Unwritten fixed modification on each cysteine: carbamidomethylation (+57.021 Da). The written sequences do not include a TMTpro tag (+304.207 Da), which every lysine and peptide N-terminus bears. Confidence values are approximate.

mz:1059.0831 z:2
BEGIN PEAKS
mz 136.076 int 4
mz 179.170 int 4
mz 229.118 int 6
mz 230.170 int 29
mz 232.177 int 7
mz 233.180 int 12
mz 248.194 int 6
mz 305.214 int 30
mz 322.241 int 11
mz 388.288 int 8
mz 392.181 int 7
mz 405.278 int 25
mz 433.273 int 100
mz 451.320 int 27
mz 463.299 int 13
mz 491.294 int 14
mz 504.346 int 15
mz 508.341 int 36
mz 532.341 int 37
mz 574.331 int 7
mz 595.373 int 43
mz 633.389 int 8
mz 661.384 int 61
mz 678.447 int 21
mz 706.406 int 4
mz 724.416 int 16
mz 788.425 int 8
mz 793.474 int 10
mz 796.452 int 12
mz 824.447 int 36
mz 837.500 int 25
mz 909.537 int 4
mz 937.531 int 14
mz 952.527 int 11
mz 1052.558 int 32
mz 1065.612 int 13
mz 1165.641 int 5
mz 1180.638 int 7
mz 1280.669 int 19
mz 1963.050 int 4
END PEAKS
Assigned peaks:
y1	451.32
y2	508.34
y3	595.37
y4	724.42
y5	837.50
y6	952.53
y7	1065.61
y8	1180.64
b1	433.27
b2	532.34
b3	661.38
b4	824.45
b5	937.53
b6	1052.56
b7	1165.64
b8	1280.67
y4-18	706.41
a1	405.28
a2	504.35
a3	633.39
a4	796.45
a5	909.54
internal VE	229.12
internal VEY	392.18
imm(Y)	136.08
whole tag	305.21
Suggested sequence: QVEYLDLDLESGK [0.99]
Elemental formula: C82[13C]14H155N17[15N]4O31
Calculated mass: 2116.1549 Da
Precursor mass error: -1.5 ppm
Share of listed intensity explained: 80%
Bond coverage: 12 of 12
Measured neutral mass: 2116.152 Da

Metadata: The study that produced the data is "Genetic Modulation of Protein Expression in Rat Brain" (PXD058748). The sample is from Rattus norvegicus. Digestion enzyme: trypsin. Tandem mass spectra were obtained on Orbitrap Fusion by means of HCD fragmentation.